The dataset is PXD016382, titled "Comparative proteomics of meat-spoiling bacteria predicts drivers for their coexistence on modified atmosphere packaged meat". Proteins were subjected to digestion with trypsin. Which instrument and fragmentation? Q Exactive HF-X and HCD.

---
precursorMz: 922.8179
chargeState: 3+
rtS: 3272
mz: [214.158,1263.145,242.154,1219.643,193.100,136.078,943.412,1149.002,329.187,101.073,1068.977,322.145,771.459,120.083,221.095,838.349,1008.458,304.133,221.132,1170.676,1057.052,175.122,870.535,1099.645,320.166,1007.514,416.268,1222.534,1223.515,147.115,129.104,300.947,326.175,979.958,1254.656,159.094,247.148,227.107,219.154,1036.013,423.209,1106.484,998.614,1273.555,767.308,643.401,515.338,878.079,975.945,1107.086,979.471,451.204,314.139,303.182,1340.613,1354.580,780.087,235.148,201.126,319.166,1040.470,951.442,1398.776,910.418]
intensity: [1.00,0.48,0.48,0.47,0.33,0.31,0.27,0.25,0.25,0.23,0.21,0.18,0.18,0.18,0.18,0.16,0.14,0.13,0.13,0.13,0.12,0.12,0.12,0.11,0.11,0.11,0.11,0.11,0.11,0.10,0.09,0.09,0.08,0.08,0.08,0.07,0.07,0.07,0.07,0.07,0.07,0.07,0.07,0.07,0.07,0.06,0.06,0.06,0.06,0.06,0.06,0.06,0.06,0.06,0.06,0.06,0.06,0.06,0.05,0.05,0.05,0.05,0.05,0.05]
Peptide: [Carbamidomethyl]-ALSPEVVGEEHYEVATQVQQVLQR
Match confidence: 70%
Neutral mass: 2765.432 Da
Peaks accounted for:
- 175.122: y1+
- 303.182: y2+
- 416.268: y3+
- 515.338: y4+
- 643.401: y5+
- 771.459: y6+
- 870.535: y7+
- 1099.645: y9+
- 1170.676: y10+
- 1007.514: y17++
- 1057.052: y18++
- 1219.643: y21++
- 1263.145: y22++
- 242.154: b2+
- 329.187: b3+
- 101.073: a1+
- 214.158: a2+
- 201.126: LS internal
- 227.107: PE internal
- 314.139: SPE internal
- 326.175: PEV internal
- 136.078: imm. Y